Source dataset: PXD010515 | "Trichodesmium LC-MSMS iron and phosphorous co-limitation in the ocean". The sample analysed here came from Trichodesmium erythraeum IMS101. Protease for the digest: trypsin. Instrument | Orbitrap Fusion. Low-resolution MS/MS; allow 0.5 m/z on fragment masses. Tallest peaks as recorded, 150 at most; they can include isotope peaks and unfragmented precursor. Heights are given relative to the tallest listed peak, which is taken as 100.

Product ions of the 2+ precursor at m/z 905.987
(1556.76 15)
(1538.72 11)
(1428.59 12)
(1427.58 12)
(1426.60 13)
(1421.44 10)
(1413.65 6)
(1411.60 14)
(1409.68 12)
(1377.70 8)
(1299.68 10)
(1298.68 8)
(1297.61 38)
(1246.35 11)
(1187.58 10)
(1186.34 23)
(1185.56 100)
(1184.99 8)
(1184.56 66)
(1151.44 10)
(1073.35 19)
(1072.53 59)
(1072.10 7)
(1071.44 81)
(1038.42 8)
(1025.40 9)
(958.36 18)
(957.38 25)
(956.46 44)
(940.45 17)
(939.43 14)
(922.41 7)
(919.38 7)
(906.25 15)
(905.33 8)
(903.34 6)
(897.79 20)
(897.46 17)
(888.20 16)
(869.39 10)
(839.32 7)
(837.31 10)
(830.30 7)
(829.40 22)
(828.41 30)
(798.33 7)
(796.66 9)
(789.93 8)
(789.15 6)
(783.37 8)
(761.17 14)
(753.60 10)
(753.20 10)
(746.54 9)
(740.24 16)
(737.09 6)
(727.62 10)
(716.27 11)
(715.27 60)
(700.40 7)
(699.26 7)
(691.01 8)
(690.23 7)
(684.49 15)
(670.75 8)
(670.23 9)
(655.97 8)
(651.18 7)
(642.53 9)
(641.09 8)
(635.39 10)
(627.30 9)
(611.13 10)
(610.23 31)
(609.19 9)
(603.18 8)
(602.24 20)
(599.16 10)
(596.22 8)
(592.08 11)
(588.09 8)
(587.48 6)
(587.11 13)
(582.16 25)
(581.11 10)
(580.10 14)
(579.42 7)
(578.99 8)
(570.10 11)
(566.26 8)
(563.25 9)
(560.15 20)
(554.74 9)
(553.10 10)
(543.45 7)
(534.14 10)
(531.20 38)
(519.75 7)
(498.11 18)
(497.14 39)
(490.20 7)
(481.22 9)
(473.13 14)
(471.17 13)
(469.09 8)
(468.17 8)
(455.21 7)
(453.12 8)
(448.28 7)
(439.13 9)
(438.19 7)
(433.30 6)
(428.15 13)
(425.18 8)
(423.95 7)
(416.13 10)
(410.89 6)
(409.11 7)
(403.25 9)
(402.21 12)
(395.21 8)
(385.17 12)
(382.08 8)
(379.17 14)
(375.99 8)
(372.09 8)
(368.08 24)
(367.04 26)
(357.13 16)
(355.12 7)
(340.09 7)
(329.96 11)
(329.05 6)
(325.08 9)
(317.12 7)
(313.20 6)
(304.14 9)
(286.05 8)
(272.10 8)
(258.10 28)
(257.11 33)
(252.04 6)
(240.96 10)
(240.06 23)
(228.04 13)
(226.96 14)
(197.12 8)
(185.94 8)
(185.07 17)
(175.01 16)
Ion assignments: 175.01 y1 +R, 402.21 y3 +IN, 531.20 y4 +E, 602.24 y5 +A, 715.27 y6 +L, 828.41 y7 +I, 956.46 y8 +Q, 1071.44 y9 +D, 1184.56 y10 +L, 1297.61 y11 +I, 1426.60 y12 +E, 257.11 b3 +QGA, 627.30 b6 +QEI, 740.24 b7 +L, 1409.68 b13, 272.10 y2-NH3, 939.43 y8-NH3, 240.06 b3-NH3, 367.04 b4-H2O, 497.14 b5-NH3, 609.19 b6-H2O, 610.23 b6-NH3, 837.31 b8-H2O, 357.13 a4, 599.16 a6, 385.17 b4 or y3-NH3, 603.18 y5 13C, 611.13 b6-NH3 13C, 716.27 y6 13C, 957.38 y8 13C, 1298.68 y11 13C, 1427.58 y12 13C
Top candidate: QGAQEILDQILAEINR
Chance of being right: 99%
Modified residues: none
Share of listed intensity explained: 36%
Bond coverage: 12 of 15
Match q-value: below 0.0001
Organism: Trichodesmium erythraeum